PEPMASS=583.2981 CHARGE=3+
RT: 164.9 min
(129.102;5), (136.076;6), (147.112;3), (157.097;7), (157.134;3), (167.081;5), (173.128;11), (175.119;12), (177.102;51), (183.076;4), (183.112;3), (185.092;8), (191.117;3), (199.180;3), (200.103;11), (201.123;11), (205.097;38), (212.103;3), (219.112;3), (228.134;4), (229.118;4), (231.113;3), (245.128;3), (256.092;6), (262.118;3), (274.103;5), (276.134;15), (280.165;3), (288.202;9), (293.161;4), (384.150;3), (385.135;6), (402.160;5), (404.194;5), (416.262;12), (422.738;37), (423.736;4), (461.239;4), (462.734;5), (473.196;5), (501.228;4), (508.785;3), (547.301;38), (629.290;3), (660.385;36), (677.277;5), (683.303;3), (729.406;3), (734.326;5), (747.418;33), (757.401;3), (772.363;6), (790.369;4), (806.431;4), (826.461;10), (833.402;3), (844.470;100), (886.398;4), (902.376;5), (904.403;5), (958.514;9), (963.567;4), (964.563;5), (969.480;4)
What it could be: {"GFAQGTDLNPSLMQIR": "high"}
Mods: none | Calculated monoisotopic mass: 1746.8723 Da | Precursor error: +0.1 ppm | Share of listed intensity explained: 80% | Order not shown by the fragments: G1-F2, G5-L8
Labelled peaks: 157.097 (int PS-CO) | 167.081 (int PS-H2O) | 173.128 (int SL-CO) | 175.119 (y1) | 177.102 (a2) | 183.112 (int SL-H2O) | 185.092 (int PS) | 191.117 (int FA-CO) | 200.103 (int AQ) | 201.123 (int SL) | 205.097 (b2) | 212.103 (int NP) | 219.112 (int FA) | 228.134 (int LN) | 229.118 (int DL) | 256.092 (int GTD-H2O) | 274.103 (int GTD) | 276.134 (b3) | 288.202 (y2) | 402.160 (int QGTD) | 404.194 (b4) | 416.262 (y3) | 422.738 (y7++) | 547.301 (y4) | 660.385 (y5) | 729.406 (y6-H2O) | 747.418 (y6) | 772.363 (b8-H2O) | 790.369 (b8) | 826.461 (y7-H2O) | 844.470 (y7) | 886.398 (b9-H2O) | 958.514 (y8)

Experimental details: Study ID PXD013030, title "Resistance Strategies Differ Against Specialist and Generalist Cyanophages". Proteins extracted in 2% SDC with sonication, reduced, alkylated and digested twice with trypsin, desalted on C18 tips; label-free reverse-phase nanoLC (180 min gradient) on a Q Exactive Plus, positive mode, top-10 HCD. Conditions of this sample: organism: Synechococcus; treatment: cyanophage infection. For digestion, trypsin was used. Precursor fragmentation: HCD.